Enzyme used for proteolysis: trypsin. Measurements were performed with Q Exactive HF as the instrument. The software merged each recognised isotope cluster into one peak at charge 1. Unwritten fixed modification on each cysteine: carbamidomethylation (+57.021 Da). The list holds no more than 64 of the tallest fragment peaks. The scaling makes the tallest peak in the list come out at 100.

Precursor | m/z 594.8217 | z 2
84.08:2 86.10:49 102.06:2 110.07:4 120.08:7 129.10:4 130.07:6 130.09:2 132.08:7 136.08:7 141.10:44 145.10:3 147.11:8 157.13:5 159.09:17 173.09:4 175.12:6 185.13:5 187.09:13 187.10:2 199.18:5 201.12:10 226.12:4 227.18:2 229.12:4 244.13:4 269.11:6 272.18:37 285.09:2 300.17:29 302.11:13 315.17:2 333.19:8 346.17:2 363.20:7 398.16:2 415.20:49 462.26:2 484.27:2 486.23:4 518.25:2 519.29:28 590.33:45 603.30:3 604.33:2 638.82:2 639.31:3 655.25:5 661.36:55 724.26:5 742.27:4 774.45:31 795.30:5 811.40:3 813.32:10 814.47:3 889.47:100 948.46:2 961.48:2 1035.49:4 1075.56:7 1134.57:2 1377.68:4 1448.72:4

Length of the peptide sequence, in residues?
The peptide is 11 residues long.

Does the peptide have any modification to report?
No reportable modification.

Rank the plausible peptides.
LWDLAAGVSTR
Confidence: near certain, 99%

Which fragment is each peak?
* 175.12 = y1
* 363.20 = y3
* 462.26 = y4
* 519.29 = y5
* 590.33 = y6
* 661.36 = y7
* 774.45 = y8
* 889.47 = y9
* 1075.56 = y10
* 300.17 = b2
* 415.20 = b3
* 346.17 = y3-NH3
* 272.18 = a2
* 157.13 = internal LA-CO
* 185.13 = internal LA
* 201.12 = internal DL-CO
* 226.12 = internal GVS-H2O
* 229.12 = internal DL
* 244.13 = internal GVS
* 302.11 = internal WD
* 315.17 = internal AGVS
* 486.23 = internal WDLA
* 86.10 = immonium L/I
* 159.09 = immonium W

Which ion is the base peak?
m/z 889.47 = y9; the last 9 residues (DLAAGVSTR), charge 1+.

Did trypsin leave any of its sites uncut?
Zero.

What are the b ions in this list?
b2 and b3.